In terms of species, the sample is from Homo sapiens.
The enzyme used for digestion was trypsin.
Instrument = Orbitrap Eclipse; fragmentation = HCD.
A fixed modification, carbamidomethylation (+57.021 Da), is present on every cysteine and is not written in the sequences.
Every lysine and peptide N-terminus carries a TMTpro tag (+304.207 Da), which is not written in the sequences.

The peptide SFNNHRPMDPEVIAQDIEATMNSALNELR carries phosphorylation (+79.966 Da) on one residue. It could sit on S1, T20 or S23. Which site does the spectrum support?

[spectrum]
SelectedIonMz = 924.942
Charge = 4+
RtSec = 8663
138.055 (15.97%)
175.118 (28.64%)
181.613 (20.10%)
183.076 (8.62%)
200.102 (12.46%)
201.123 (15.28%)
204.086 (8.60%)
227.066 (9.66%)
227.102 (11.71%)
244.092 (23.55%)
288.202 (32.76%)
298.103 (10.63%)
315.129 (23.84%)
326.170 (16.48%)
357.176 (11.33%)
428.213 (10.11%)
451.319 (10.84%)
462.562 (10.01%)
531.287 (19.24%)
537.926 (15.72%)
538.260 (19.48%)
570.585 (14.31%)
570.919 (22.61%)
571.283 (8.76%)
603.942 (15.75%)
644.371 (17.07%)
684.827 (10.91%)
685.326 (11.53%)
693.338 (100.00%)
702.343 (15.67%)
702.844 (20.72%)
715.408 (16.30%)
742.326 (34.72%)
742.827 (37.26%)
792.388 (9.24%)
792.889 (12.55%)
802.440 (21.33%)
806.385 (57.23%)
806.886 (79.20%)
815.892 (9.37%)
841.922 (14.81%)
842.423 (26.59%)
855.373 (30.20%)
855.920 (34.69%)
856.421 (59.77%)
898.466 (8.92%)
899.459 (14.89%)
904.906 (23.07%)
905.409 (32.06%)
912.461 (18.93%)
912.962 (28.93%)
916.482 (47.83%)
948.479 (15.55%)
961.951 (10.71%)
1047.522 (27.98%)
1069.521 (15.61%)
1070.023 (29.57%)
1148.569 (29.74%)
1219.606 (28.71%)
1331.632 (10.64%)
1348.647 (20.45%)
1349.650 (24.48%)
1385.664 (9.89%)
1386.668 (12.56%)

S1 bears the modification, and the peptide is S(+79.97)FNNHRPMDPEVIAQDIEATMNSALNELR. Modification at S1 explains b9++ at 742.326, b11++ at 855.373 and y10 at 1148.569; modification at T20 does not. The fragment evidence, b9++ at 742.326, b11++ at 855.373 and y8 at 916.482, agrees with S1 but not with S23.

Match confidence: secure, 99%
Fragment ions:
- 175.118: y1
- 288.202: y2
- 531.287: y4
- 644.371: y5
- 715.408: y6
- 802.440: y7
- 916.482: y8
- 1047.522: y9
- 1148.569: y10
- 1219.606: y11
- 1348.647: y12
- 742.326: b9++
- 855.373: b11++
- 570.585: b11+++
- 904.906: b12++
- 898.466: y8-H2O
- 899.459: y8-NH3
- 1331.632: y12-NH3
- 1385.664: b9-H3PO4
- 693.338: b9-H3PO4++
- 806.385: b11-H3PO4++
- 855.920: b12-H3PO4++
- 912.461: b13-H3PO4++
- 1069.521: b16-H3PO4++
- 200.102: internal AQ
- 227.102: internal PE
- 244.092: internal QD
- 315.129: internal AQD
- 326.170: internal PEV
- 357.176: internal QDI
- 428.213: internal IAQD
- 570.919: b11+++ isotope
- 742.827: b9++ isotope
- 806.886: b11-H3PO4++ isotope
- 856.421: b12-H3PO4++ isotope
- 905.409: b12++ isotope
- 912.962: b13-H3PO4++ isotope
- 1070.023: b16-H3PO4++ isotope
- 1349.650: y12 isotope
- 1386.668: b9-H3PO4 isotope